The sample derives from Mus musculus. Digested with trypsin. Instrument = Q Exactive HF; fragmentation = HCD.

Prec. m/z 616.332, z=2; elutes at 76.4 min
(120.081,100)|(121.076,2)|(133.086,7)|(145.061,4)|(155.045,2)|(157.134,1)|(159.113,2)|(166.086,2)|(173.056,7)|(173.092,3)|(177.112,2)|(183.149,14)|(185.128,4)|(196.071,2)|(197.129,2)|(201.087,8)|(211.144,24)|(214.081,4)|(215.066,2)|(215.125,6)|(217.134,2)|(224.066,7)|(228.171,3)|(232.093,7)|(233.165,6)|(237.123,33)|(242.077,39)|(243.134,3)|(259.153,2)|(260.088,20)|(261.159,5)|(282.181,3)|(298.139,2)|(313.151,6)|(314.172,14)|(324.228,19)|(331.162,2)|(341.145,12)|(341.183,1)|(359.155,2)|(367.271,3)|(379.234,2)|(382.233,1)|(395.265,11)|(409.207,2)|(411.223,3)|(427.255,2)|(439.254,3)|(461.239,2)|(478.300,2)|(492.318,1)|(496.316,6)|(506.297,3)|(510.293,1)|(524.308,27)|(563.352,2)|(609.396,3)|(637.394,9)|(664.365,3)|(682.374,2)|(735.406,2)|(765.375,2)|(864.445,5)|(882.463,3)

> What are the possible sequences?
DGSVPLLAEIFA, secure

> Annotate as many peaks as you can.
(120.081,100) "imm. F"|(121.076,2) "unassigned"|(133.086,7) "unassigned"|(145.061,4) "a2"|(155.045,2) "b2-H2O"|(157.134,1) "internal LA-CO"|(159.113,2) "unassigned"|(166.086,2) "unassigned"|(173.056,7) "b2"|(173.092,3) "internal AE-CO"|(177.112,2) "unassigned"|(183.149,14) "internal PL-CO"|(185.128,4) "internal LA"|(196.071,2) "unassigned"|(197.129,2) "internal VP"|(201.087,8) "internal AE"|(211.144,24) "internal PL"|(214.081,4) "unassigned"|(215.066,2) "unassigned"|(215.125,6) "unassigned"|(217.134,2) "unassigned"|(224.066,7) "unassigned"|(228.171,3) "unassigned"|(232.093,7) "a3"|(233.165,6) "internal IF-CO"|(237.123,33) "y2"|(242.077,39) "b3-H2O"|(243.134,3) "internal EI"|(259.153,2) "unassigned"|(260.088,20) "b3"|(261.159,5) "internal IF"|(282.181,3) "unassigned"|(298.139,2) "unassigned"|(313.151,6) "unassigned"|(314.172,14) "internal LAE"|(324.228,19) "internal PLL"|(331.162,2) "a4"|(341.145,12) "b4-H2O"|(341.183,1) "internal GSVP"|(359.155,2) "b4"|(367.271,3) "unassigned"|(379.234,2) "unassigned"|(382.233,1) "unassigned"|(395.265,11) "internal PLLA"|(409.207,2) "unassigned"|(411.223,3) "unassigned"|(427.255,2) "internal LLAE"|(439.254,3) "unassigned"|(461.239,2) "y4-H2O"|(478.300,2) "unassigned"|(492.318,1) "unassigned"|(496.316,6) "unassigned"|(506.297,3) "unassigned"|(510.293,1) "unassigned"|(524.308,27) "internal PLLAE"|(563.352,2) "unassigned"|(609.396,3) "unassigned"|(637.394,9) "internal PLLAEI"|(664.365,3) "b7-H2O"|(682.374,2) "b7"|(735.406,2) "b8-H2O"|(765.375,2) "unassigned"|(864.445,5) "b9-H2O"|(882.463,3) "b9"

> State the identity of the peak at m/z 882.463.
The ion b9 gives the peak at m/z 882.463; it corresponds to the first 9 residues (DGSVPLLAE), charge 1+.

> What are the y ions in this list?
y2.

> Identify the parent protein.
Electrogenic aspartate/glutamate antiporter SLC25A13, mitochondrial (Slc25a13, Q9QXX4), residues 424 to 435.